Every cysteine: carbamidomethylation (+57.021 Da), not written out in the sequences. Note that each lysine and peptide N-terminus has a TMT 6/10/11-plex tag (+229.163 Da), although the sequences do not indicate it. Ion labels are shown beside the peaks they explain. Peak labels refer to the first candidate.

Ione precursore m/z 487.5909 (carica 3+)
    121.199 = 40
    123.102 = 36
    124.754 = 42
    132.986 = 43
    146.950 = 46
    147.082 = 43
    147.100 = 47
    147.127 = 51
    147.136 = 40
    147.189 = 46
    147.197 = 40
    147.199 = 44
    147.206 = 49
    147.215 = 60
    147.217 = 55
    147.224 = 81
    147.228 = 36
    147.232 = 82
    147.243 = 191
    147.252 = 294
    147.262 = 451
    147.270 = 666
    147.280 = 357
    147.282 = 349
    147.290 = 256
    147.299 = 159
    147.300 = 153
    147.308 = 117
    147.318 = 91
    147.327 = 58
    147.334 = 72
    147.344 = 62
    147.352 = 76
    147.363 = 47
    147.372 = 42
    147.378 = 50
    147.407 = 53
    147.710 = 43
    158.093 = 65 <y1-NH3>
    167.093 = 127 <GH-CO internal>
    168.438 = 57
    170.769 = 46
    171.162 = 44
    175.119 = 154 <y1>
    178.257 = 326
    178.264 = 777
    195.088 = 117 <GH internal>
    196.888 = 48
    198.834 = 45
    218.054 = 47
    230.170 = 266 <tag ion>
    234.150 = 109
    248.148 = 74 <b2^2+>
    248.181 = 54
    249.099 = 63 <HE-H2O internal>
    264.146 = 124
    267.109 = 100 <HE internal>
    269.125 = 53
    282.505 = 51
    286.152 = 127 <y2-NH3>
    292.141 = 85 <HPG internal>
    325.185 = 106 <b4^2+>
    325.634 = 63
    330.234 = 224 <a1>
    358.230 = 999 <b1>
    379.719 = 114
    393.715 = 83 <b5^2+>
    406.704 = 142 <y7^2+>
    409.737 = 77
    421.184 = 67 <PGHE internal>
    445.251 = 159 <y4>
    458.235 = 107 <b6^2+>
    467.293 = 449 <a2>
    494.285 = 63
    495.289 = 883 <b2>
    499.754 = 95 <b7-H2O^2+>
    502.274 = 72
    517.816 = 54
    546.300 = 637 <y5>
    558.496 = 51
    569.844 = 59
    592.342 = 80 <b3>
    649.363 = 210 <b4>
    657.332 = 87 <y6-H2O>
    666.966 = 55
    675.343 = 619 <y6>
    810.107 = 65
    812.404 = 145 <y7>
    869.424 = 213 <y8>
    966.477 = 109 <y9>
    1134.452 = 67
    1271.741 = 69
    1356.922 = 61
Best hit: QHPGHETAAQR
Match confidence: 99%
Calculated monoisotopic mass: 1459.7483 Da; Precursor mass error: +1.7 ppm; Matched intensity: 48%; Bond coverage: 8 of 10; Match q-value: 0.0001; Protein match: Inosine-5'-monophosphate dehydrogenase (Impdh1, A0A9J7F4T8); Precursor neutral mass: 1459.751 Da; Stretches of unproven order: A8-Q10

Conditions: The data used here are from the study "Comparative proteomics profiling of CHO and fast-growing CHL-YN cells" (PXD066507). The sample material stems from Cricetulus griseus. Sample conditions: tmt channels: CHO-K1-IgG cells, CHL-YN-IgG cells, lung tissue (triplicates); fraction: 24. Enzyme: trypsin. Instrument used: Orbitrap Fusion Lumos. Fragmentation used: HCD.